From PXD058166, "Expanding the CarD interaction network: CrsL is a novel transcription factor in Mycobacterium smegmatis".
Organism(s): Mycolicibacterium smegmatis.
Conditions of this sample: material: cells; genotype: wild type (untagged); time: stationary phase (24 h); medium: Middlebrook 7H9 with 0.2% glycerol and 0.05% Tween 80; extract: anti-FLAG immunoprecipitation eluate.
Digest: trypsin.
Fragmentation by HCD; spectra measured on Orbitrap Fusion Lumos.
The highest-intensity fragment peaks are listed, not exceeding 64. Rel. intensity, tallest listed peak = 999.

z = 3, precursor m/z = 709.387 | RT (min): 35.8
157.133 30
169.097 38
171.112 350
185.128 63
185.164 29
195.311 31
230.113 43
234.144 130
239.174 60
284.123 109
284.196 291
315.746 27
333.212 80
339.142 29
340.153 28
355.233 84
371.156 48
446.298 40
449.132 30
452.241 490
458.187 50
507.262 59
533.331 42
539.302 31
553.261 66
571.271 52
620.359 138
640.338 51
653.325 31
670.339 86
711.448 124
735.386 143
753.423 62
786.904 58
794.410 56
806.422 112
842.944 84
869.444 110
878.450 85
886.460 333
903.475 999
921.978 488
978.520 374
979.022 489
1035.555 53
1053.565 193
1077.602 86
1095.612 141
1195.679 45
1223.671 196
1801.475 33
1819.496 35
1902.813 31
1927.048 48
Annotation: 234.144 = y2 +SK; 333.212 = y3 +V; 446.298 = y4 +L; 533.331 = y5 +S; 620.359 = y6 +S; 735.386 = y7 +D; 806.422 = y8 +A; 903.475 = y9 +P; 452.241 = y9^2; 842.944 = y16^2; 886.460 = y17^2 +S; 921.978 = y18^2 +A; 978.520 = y19^2 +L; 171.112 = b2 +AV; 284.196 = b3 +L; 355.233 = b4 +A; 711.448 = b7 +SLR; 1095.612 = b11; 1223.671 = b12 +Q; 507.262 = y10-H2O^2; 1077.602 = b11-H2O; 539.302 = b11-H2O^2; 1195.679 = a12; 157.133 = int LA-CO; 169.097 = int PA; 185.128 = int LA; 230.113 = int TQ; 284.123 = int PDA; 371.156 = int PADS; 458.187 = int PADSS; 571.271 = int PADSSL; 979.022 = y19^2 iso1
Peptide call: AVLASLRPDATQPADSSLVSK (99%)
Modified residues: none; Formula: C91H156N26O32; Calculated mass: 2125.1379 Da; Protein match: LytR/CpsA/Psr regulator C-terminal domain-containing protein (MSMEI_2693, I7G7C8); Location: 190-210; Protein's organism: Mycolicibacterium smegmatis; Measured neutral mass: 2125.139 Da